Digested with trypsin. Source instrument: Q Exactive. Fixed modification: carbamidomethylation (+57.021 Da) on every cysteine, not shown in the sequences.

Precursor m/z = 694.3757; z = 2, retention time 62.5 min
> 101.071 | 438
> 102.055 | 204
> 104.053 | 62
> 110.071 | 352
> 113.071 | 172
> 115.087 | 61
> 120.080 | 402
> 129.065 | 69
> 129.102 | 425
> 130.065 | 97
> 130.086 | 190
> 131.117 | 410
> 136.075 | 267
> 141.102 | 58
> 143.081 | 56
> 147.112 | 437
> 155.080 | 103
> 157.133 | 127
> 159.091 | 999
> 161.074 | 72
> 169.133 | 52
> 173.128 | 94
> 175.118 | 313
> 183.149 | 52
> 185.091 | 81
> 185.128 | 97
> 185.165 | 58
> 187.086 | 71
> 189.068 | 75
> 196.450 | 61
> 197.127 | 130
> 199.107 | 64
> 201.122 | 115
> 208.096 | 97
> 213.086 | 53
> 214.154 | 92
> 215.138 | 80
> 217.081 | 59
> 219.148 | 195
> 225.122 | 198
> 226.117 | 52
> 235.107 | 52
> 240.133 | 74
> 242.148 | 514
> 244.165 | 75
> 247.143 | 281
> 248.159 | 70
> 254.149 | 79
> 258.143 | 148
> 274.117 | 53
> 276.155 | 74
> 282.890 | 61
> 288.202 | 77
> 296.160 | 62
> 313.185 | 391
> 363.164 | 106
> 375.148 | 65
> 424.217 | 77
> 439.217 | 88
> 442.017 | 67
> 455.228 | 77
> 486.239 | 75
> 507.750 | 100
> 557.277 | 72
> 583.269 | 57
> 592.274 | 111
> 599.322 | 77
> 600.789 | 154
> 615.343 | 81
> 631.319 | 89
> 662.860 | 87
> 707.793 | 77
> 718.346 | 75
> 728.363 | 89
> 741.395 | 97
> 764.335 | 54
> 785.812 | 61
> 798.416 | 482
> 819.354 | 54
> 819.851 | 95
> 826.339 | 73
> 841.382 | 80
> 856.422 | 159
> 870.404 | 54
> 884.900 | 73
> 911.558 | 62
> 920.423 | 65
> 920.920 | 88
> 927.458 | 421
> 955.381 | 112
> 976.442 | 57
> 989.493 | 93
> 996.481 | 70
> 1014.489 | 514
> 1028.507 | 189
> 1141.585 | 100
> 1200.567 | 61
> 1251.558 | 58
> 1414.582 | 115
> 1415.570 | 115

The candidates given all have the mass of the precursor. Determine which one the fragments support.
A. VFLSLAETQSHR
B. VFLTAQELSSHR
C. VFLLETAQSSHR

(B)
Counting the matched b and y ions gives 4 for A, 9 for B and 5 for C.

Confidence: 0.90
Matched peaks:
101.071  imm Q
102.055  imm E
110.071  imm H
120.080  imm F
175.118  y1+
219.148  a2+
247.143  b2+
455.228  y8-H2O++
486.239  y4+
599.322  y5+
728.363  y6+
856.422  y7+
927.458  y8+
1028.507  y9+
1141.585  y10+
Probable second peptide in the scan: LQALQISDEKEEEEYEK [z=3] - y1+ 147.112, b2+ 242.148, y2+ 276.155, b3+ 313.185, y3+ 439.217, y6+ 826.339, y7+ 955.381, y11+ 1414.582